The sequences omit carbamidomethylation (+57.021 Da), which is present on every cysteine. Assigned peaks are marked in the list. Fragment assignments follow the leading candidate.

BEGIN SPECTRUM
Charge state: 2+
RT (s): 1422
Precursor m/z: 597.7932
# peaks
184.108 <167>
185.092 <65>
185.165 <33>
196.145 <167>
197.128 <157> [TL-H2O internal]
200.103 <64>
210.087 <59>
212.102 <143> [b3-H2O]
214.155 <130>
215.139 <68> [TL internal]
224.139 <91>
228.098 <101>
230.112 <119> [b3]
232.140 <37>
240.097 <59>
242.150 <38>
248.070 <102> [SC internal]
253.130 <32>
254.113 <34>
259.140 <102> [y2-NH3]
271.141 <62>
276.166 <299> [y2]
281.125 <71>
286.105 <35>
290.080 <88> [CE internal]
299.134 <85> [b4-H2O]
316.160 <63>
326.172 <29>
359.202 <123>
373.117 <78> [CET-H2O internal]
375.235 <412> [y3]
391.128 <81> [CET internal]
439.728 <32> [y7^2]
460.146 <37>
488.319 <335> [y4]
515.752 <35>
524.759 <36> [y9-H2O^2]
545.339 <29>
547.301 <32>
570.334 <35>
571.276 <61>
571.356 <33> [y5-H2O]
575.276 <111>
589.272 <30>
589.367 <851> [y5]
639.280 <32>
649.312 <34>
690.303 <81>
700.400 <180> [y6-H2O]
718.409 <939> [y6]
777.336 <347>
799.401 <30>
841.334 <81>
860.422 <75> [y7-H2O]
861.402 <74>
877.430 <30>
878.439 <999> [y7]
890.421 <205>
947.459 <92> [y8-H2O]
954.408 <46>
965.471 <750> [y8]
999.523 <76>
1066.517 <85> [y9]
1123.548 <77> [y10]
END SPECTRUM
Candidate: AGTSCETLVTR
Est. probability: 99%
Modifications: only the fixed ones
Formula: C47H83N15O19S
Error: +0.7 ppm
Share of listed intensity explained: 68%
Bond coverage: 9 of 10

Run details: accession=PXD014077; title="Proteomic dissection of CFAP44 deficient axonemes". Sample origin: Leishmania mexicana MHOM/GT/2001/U1103. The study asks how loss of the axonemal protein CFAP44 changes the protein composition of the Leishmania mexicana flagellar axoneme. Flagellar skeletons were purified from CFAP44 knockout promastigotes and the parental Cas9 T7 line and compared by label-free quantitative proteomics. Proteolysis was carried out with trypsin. The fragmentation method was HCD, and the measurements were made on Q Exactive.